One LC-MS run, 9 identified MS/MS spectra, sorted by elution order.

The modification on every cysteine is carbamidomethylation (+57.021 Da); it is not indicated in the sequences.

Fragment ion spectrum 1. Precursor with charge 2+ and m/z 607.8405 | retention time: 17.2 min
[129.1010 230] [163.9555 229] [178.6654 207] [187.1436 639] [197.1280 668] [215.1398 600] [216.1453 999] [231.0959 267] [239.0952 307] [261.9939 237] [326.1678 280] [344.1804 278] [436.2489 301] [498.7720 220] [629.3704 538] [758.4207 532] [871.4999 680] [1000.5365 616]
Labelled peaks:
629.37	y6
758.42	y7 +E
871.50	y8 +L
436.25	y8++
1000.54	y9 +E
215.14	b2 +LT
344.18	b3 +E
129.10	y1-H2O
197.13	b2-H2O
326.17	b3-H2O
187.14	a2
231.10	internal-TE
Call: LTELESRPAAK
Est. probability: 90%

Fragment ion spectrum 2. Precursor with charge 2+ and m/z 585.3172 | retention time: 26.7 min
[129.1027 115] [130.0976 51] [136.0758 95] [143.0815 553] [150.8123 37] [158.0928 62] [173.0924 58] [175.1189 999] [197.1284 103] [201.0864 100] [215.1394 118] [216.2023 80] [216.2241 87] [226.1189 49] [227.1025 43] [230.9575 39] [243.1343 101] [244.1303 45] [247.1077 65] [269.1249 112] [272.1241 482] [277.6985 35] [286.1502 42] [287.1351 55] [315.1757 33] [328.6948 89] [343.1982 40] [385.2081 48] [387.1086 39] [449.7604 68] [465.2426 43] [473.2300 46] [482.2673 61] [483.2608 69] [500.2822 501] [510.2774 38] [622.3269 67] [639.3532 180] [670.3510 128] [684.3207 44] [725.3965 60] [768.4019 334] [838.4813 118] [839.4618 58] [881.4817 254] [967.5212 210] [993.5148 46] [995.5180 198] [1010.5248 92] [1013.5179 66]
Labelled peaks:
175.12	y1 +R
500.28	y4 +PVE
328.69	y5++ +R
449.76	y7++ +LE
143.08	b2 +AA
272.12	b3 +E
385.21	b4 +L
670.35	b6 +ER
995.52	b9 +PVE
158.09	y1-NH3
286.15	y2-H2O
287.14	y2-NH3
482.27	y4-H2O
483.26	y4-NH3
639.35	y5-NH3
768.40	y6-NH3
881.48	y7-NH3
1010.52	y8-NH3
244.13	a3
967.52	a9
173.09	internal-AE-CO
197.13	internal-PV
201.09	internal-AE
215.14	internal-EL-CO
243.13	internal-EL
Call: AAELERPVER
Est. probability: 99%

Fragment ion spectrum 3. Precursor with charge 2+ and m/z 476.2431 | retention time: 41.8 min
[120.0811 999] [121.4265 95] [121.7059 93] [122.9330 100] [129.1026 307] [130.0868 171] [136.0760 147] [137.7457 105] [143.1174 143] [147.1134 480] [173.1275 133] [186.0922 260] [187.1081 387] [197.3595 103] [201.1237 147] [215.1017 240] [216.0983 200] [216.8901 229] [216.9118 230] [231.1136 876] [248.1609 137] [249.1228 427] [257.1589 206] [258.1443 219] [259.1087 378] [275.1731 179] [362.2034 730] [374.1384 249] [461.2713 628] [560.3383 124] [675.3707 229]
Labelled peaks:
147.11	y1 +K
275.17	y2 +Q
362.20	y3 +S
461.27	y4 +V
560.34	y5 +V
675.37	y6 +D
129.10	y1-H2O
130.09	y1-NH3
257.16	y2-H2O
258.14	y2-NH3
259.11	b2-H2O
374.14	b3-H2O
249.12	a2
187.11	internal-VS
215.10	internal-DV
216.10	internal-SQ
120.08	immonium F
Call: EFDVVSQK
Est. probability: 99%

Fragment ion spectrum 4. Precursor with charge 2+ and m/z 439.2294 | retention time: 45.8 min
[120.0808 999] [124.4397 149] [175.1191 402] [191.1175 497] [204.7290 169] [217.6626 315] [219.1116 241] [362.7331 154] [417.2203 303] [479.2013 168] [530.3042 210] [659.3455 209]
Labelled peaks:
175.12	y1 +R
417.22	y4 +AGN
530.30	y5 +L
659.35	y6 +E
219.11	b2 +AF
191.12	a2
120.08	immonium F
Call: AFELAGNR
Est. probability: 98%

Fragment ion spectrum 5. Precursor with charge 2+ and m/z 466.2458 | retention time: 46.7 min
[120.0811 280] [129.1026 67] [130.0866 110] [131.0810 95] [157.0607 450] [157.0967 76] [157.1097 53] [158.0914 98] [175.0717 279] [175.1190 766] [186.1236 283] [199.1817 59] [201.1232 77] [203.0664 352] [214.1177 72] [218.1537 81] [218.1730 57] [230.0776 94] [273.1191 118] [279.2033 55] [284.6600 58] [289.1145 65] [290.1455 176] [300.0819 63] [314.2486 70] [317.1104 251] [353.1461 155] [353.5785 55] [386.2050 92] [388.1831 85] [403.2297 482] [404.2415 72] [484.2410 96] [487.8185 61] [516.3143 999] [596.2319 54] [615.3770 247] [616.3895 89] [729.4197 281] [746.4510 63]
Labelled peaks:
175.12	y1 +R
290.15	y2 +D
403.23	y3 +L
516.31	y4 +L
615.38	y5 +V
729.42	y6 +N
203.07	b2 +SD
317.11	b3 +N
157.11	y1-H2O
158.09	y1-NH3
273.12	y2-NH3
386.21	y3-NH3
300.08	b3-NH3
175.07	a2
289.11	a3
186.12	internal-NV-CO
214.12	internal-NV
230.08	internal-DN
Call: SDNVLLDR
Est. probability: 99%

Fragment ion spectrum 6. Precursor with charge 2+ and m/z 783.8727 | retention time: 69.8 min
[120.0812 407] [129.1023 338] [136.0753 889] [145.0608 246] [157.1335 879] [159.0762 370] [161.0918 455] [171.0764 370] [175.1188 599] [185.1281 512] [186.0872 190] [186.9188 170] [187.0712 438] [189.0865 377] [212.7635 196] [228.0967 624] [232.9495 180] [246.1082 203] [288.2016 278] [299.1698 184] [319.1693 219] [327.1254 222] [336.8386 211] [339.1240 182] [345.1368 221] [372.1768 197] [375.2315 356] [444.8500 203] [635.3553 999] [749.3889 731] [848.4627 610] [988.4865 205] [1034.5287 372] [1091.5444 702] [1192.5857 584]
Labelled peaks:
175.12	y1 +R
288.20	y2 +I
375.23	y3 +S
635.36	y5 +PY
749.39	y6 +N
848.46	y7 +V
1034.53	y9 +GE
1091.54	y10 +G
1192.59	y11 +T
189.09	b2 +TS
246.11	b3 +G
171.08	b2-H2O
228.10	b3-H2O
161.09	a2
145.06	internal-SG
159.08	internal-TG
187.07	internal-GE
345.14	internal-GETG
136.08	immonium Y
Call: TSGETGGEVNPYSIR
Est. probability: 99%

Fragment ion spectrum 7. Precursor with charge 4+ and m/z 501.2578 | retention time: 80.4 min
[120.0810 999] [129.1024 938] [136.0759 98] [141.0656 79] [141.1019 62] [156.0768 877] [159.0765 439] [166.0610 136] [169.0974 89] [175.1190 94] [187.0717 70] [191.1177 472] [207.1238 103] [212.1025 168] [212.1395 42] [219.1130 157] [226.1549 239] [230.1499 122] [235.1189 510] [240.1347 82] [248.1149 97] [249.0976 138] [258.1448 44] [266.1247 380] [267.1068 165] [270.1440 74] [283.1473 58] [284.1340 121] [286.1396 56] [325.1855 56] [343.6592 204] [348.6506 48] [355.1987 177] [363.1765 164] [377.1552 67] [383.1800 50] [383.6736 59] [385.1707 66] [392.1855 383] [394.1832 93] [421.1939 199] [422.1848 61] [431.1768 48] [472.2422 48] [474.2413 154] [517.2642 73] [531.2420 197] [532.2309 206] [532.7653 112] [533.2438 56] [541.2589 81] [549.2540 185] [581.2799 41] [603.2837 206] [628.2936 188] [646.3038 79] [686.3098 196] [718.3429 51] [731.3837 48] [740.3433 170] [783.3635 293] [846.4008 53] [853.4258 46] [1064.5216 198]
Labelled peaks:
175.12	y1 +R
474.24	y4 +NNA
603.28	y5 +E
740.34	y6 +H
853.43	y7 +L
1064.52	y9 +PN
532.77	y9++
731.38	y13++
187.07	b2 +DA
541.26	b5 +PKE
159.08	a2
Call: DAPKEPATKPNLHENNAR
Est. probability: 90%

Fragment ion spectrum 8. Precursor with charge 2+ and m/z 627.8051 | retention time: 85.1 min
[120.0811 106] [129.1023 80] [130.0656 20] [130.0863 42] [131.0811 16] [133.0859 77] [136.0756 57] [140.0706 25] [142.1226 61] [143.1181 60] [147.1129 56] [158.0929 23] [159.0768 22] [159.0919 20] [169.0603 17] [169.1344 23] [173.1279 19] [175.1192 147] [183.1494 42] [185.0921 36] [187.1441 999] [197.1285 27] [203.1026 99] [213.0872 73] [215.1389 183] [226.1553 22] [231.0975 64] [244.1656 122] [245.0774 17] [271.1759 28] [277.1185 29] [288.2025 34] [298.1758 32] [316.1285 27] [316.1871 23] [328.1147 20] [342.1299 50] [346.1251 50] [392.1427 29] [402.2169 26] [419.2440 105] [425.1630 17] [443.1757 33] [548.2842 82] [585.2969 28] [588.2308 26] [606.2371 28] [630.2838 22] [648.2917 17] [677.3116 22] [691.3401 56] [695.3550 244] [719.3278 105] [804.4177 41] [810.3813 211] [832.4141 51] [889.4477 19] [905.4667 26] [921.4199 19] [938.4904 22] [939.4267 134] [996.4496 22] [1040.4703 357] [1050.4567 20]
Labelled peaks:
175.12	y1 +R
288.20	y2 +L
419.24	y3 +M
548.28	y4 +E
695.36	y5 +F
810.38	y6 +D
939.43	y7 +E
1040.47	y8 +T
215.14	b2 +TL
316.19	b3 +T
158.09	y1-NH3
271.18	y2-NH3
402.22	y3-NH3
921.42	y7-H2O
197.13	b2-H2O
298.18	b3-H2O
187.14	a2
203.10	internal-TE-CO
213.09	internal-TE-H2O
231.10	internal-TE
245.08	internal-ED
277.12	internal-FE
328.11	internal-TED-H2O
346.13	internal-TED
392.14	internal-EDF
120.08	immonium F
Call: TLTEDFEMLR
Est. probability: 99%

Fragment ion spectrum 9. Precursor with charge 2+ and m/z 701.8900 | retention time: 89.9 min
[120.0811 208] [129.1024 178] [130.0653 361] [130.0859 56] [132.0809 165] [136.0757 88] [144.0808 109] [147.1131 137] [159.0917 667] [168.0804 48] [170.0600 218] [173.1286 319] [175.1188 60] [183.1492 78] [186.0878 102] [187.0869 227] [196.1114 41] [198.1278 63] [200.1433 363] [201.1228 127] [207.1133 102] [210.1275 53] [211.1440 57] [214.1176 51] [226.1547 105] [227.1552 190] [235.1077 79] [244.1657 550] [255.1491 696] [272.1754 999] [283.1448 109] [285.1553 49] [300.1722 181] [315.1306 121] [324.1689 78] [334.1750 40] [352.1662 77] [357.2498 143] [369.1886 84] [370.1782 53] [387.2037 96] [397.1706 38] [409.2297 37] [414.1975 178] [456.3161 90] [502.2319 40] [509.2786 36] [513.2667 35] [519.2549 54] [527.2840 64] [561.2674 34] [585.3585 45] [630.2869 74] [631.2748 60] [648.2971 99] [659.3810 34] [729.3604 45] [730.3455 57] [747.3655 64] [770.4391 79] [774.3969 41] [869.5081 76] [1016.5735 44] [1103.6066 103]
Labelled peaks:
147.11	y1 +K
244.17	y2 +P
357.25	y3 +L
456.32	y4 +V
585.36	y5 +E
770.44	y7 +NA
869.51	y8 +V
1016.57	y9 +F
1103.61	y10 +S
300.17	b2 +WL
387.20	b3 +S
129.10	y1-H2O
130.09	y1-NH3
226.15	y2-H2O
369.19	b3-H2O
729.36	b6-H2O
730.35	b6-NH3
272.18	a2
173.13	internal-LS-CO
183.15	internal-LP-CO
186.09	internal-NA
201.12	internal-LS
207.11	internal-SF-CO
211.14	internal-LP
214.12	internal-VN
235.11	internal-SF
285.16	internal-VNA
315.13	internal-NAE
334.18	internal-SFV
414.20	internal-VNAE
120.08	immonium F
159.09	immonium W
Call: WLSFVNAEVLPK
Est. probability: 99%

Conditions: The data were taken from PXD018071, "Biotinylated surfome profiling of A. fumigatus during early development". Biological source: Aspergillus fumigatus CEA10. Sample conditions: strain: CEA10; extract: SDS buffer extract. Protease: trypsin. Data acquired on Q Exactive HF.